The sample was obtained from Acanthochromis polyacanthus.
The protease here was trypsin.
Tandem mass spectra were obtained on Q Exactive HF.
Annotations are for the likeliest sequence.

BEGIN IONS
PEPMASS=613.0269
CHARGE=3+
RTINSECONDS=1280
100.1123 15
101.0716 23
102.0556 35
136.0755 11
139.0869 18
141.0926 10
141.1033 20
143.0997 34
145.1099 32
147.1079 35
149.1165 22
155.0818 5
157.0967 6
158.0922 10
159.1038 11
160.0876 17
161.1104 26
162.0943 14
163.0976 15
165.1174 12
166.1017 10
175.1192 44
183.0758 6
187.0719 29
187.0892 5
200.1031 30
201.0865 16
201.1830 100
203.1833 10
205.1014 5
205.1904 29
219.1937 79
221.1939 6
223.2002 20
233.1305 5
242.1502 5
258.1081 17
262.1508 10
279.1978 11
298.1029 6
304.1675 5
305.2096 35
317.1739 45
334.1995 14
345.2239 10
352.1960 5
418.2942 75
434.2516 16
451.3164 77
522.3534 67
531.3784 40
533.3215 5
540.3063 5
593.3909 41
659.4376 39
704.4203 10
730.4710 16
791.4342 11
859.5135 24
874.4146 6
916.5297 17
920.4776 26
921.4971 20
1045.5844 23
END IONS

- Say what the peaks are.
  Q immonium at 101.07, E immonium at 102.06, internal-AEG at 258.11, whole tag at 305.21, b1+ at 418.29, y1+ at 451.32, y2+ at 522.35, b2+ at 531.38, y3+ at 593.39, b3+ at 659.44, y4-NH3+ at 704.42, b4+ at 730.47, b5+ at 859.51, b6+ at 916.53, b7+ at 1045.58

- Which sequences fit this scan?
  (itraq8)-IIQAEGEAQAAK(itraq8) - confident

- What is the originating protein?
  Prohibitin (A0A3Q1G9X9), residues 233 to 244.

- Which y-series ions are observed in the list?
  y1, y2 and y3.